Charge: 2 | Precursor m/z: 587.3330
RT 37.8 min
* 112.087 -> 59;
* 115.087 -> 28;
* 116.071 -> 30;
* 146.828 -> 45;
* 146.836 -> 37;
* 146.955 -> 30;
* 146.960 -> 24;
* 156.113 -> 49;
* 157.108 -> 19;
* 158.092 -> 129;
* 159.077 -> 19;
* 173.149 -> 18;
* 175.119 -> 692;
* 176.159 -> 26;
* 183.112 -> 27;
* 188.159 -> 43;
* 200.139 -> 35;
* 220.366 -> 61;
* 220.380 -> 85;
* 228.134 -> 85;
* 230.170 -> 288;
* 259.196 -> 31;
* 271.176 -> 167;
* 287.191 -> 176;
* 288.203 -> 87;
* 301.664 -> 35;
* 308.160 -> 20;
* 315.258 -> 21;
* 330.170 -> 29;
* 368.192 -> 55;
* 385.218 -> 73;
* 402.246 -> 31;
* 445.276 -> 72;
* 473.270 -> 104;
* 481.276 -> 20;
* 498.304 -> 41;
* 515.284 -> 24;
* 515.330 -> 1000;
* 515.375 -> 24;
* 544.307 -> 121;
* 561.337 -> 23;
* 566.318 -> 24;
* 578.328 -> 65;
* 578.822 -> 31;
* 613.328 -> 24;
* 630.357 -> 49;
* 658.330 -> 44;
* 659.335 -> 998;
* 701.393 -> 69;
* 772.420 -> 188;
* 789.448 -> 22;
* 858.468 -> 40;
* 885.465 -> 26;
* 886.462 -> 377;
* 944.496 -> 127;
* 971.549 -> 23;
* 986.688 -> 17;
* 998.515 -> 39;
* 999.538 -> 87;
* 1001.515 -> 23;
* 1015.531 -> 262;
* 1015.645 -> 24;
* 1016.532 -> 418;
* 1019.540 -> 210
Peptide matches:
#1 (tmt)-GWADLNLR (99%)
Chemical formula: C50[13C]4H85N14[15N]O14; Calculated mass: 1172.6505 Da; Mass error: +0.8 ppm; Backbone bonds with an ion: 7 of 7; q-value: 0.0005; Organism: Oceanidesulfovibrio marinus; Observed mass: 1172.651 Da; Order not shown by the fragments: none
Assigned peaks: immonium R-NH3 = 112.087; y1-H2O = 157.108; y1-NH3 = 158.092; y1 = 175.119; int LN-CO = 200.139; int LN = 228.134; cleaved tag = 230.170; a1 = 259.196; y2-NH3 = 271.176; b1 = 287.191; y2 = 288.203; y3-NH3 = 385.218; y3 = 402.246; a2 = 445.276; b2 = 473.270; y4-NH3 = 498.304; y4 = 515.330; b3 = 544.307; parent-H2O(2+) = 578.328; parent-NH3(2+) = 578.822; y5-NH3 = 613.328; y5 = 630.357; b4 = 659.335; y6 = 701.393; b5 = 772.420; a6 = 858.468; b6 = 886.462; a7 = 971.549; b7 = 999.538

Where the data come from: The specimen is from Oceanidesulfovibrio marinus. Sample details: run type: fraction series; strain: CS1; material: cells. The protease used was trypsin. These are HCD spectra acquired on Q Exactive Plus.